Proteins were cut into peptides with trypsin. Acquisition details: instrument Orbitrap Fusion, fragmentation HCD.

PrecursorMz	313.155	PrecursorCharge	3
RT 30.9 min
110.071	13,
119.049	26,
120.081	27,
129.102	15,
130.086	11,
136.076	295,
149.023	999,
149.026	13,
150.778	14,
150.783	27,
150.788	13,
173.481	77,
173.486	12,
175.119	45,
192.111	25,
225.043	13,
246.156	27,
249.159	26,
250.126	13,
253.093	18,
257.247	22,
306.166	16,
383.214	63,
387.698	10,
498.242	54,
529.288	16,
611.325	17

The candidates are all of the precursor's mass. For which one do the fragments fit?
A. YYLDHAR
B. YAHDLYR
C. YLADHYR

Choice A (YYLDHAR).

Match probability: 0.99
Peak annotations: 110.071 (imm. H), 136.076 (imm. Y), 175.119 (y1), 192.111 (y3(2+)), 246.156 (y2), 306.166 (y5(2+)), 383.214 (y3), 387.698 (y6(2+)), 498.242 (y4), 611.325 (y5)